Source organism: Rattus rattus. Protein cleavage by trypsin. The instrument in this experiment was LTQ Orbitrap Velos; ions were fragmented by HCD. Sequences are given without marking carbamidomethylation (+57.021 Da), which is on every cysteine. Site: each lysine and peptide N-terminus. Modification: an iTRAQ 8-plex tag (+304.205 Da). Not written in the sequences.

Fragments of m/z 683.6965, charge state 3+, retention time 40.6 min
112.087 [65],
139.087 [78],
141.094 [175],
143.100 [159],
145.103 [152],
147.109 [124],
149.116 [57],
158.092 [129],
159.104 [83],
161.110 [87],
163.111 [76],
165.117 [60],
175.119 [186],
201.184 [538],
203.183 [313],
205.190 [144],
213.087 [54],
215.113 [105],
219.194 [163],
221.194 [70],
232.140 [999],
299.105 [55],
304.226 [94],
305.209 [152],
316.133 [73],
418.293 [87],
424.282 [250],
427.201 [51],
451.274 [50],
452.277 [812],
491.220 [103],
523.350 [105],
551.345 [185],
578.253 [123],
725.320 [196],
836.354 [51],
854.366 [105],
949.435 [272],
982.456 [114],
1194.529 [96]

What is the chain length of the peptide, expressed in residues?
It has 13 residues.

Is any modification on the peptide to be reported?
No modifications to list.

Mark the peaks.
y2 = 232.140 | b1 = 452.277 | a1 = 424.282 | y7 = 725.320 | y1 = 175.119 | b2 = 551.345 | cleaved tag = 305.209 | y1-NH3 = 158.092 | y6 = 578.253 | a2 = 523.350 | y2-NH3 = 215.113 | y8 = 854.366 | y5 = 491.220 | R-NH3 immonium = 112.087 | internal PD = 213.087 | y8-H2O = 836.354

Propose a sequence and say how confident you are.
FVPDKEFSGSDGR
ID confidence: high, 99%

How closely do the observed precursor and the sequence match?
theoretical_mz=683.7002; error=-5.4 ppm.

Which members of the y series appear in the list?
y1, y2, y5, y6, y7 and y8.